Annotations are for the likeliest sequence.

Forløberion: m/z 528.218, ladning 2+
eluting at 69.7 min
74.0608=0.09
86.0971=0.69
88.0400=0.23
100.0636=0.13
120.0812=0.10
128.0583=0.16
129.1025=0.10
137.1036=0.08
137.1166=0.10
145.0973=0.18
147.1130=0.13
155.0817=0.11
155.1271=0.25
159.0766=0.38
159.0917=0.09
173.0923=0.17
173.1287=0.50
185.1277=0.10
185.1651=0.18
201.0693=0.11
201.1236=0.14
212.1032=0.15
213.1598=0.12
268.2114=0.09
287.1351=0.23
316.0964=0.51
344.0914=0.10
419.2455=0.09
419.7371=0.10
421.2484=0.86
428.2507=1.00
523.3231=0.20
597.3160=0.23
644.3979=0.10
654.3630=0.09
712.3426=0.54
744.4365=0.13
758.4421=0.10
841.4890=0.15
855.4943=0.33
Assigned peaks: 155.1271 [y1 +K(+8)]; 268.2114 [y2 +I]; 597.3160 [y4 +TC(nem)]; 712.3426 [y5 +D]; 344.0914 [b2 +DC(nem)]; 137.1166 [y1-18]; 88.0400 [a1]; 316.0964 [a2]; 74.0608 [imm T]; 86.0971 [imm L/I]
Likeliest peptide: DC(nem)DTC(nem)IK(+8)
Certainty: secure, 98%
Formula: C36[13C]6H66N8[15N]2O17S2; Intensity explained: 31%; Species: Drosophila melanogaster; Observed mass: 1054.421 Da

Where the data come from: Source organism: Drosophila melanogaster. Sample conditions: strain: S2R+; material: cells; silac mix: Hakai knockdown (heavy) vs lacZ control knockdown (light), forward. The protease used was trypsin. Spectra from Q Exactive Plus, fragmentation method HCD.